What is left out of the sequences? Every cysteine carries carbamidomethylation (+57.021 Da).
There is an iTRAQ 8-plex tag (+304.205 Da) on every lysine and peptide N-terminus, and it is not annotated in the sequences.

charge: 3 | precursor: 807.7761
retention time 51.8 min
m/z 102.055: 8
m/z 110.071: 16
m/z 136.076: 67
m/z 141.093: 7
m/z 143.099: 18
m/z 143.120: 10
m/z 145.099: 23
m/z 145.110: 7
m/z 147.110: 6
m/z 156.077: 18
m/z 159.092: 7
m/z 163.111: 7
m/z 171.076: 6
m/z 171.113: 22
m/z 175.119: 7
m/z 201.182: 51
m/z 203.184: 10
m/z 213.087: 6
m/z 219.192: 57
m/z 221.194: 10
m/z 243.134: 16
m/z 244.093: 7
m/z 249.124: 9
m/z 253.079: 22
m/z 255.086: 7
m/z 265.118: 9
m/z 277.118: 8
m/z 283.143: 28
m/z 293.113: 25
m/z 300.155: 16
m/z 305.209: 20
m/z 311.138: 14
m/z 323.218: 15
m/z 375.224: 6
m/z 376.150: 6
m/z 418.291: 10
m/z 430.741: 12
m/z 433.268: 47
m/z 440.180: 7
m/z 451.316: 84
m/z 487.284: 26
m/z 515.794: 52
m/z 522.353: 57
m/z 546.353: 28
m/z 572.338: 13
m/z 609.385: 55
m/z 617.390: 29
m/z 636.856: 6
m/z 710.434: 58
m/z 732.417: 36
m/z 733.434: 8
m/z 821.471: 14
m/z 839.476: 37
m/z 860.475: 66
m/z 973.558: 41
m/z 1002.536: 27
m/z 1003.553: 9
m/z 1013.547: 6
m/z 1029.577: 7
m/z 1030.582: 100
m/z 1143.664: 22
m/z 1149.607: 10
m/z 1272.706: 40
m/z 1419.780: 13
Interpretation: QLADQLGLEFYETSAK (0.99)
Formula: C95[13C]14H173N25[15N]2O34 | Bond coverage: 15 of 15 | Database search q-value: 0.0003 | Measured neutral mass: 2420.306 Da
Peak labels: 102.055 Imm-E | 136.076 Imm-Y | 171.113 internal-LG | 243.134 internal-LE | 244.093 internal-DQ | 249.124 internal-EF-CO | 265.118 internal-YE-CO | 277.118 internal-EF | 283.143 internal-FY-CO | 293.113 internal-YE | 300.155 internal-LAD | 305.209 tag ion | 311.138 internal-FY | 433.268 b1 | 440.180 internal-EFY | 451.316 y1 | 522.353 y2 | 546.353 b2 | 609.385 y3 | 617.390 b3 | 710.434 y4 | 732.417 b4 | 821.471 y5-H2O | 839.476 y5 | 860.475 b5 | 973.558 b6 | 1002.536 y6 | 1013.547 b7-NH3 | 1030.582 b7 | 1143.664 b8 | 1149.607 y7 | 1272.706 b9 | 1419.780 b10

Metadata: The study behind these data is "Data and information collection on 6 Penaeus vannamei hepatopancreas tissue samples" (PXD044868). Material from Penaeus vannamei was analysed. Cleavage enzyme: trypsin. Run on Q Exactive HF.